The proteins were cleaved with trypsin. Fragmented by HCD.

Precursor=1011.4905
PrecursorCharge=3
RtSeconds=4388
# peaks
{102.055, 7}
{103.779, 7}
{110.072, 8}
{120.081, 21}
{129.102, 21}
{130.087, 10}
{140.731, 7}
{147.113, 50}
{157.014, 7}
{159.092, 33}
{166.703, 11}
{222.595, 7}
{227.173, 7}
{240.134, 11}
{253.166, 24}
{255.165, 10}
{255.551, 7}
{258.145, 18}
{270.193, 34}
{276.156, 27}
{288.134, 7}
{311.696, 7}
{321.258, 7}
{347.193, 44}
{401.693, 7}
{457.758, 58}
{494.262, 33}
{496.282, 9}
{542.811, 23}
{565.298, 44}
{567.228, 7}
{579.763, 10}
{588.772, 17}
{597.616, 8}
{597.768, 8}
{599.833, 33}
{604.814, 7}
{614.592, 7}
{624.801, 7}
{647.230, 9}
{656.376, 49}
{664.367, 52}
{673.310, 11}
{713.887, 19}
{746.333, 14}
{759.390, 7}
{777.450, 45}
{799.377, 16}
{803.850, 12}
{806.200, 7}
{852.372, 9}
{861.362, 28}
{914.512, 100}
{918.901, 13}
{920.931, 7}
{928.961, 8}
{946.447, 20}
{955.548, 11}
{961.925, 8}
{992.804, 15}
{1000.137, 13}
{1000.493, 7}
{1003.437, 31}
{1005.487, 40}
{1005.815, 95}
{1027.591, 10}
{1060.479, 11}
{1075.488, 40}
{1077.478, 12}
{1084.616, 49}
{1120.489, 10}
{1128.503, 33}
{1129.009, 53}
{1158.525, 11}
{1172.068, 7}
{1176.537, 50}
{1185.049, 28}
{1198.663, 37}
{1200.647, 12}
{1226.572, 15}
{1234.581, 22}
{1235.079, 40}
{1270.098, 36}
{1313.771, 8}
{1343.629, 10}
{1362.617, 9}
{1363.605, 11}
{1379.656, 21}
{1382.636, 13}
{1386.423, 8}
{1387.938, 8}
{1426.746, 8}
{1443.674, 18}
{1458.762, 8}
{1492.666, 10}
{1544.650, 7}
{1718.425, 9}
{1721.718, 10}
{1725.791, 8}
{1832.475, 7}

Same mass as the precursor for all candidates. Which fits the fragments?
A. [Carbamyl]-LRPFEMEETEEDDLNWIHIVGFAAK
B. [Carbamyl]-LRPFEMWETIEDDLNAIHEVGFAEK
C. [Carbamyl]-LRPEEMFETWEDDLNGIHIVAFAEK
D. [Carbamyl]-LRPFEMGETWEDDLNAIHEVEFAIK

C, sequence [Carbamyl]-LRPEEMFETWEDDLNGIHIVAFAEK. Matches among the b and y ions: 7 for A, 8 for B, 34 for C and 2 for D.

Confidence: 99%
Ion assignments:
102.055 imm. E
110.072 imm. H
120.081 imm. F
129.102 a1
130.087 y1-NH3
147.113 y1
159.092 imm. W
258.145 y2-H2O
276.156 y2
288.134 internal-TW
347.193 y3
457.758 y8^2
494.262 y4
542.811 y10^2
565.298 y5
579.763 b9-H2O^2
588.772 b9^2
599.833 y11^2
656.376 y12^2
664.367 y6
713.887 y13^2
746.333 b11^2
777.450 y7
799.377 b6
803.850 b12^2
861.362 b13^2
914.512 y8
928.961 y16^2
946.447 b7
1003.437 b16^2
1005.487 p-H2O^3
1005.815 p-NH3^3
1027.591 y9
1075.488 b8
1084.616 y10
1128.503 b18^2
1129.009 b18^2 isotope
1158.525 b9-H2O
1176.537 b9
1185.049 b19^2
1198.663 y11
1234.581 b20^2
1235.079 b20^2 isotope
1270.098 b21^2
1343.629 b22^2
1362.617 b10
1443.674 b24^2
1721.718 b13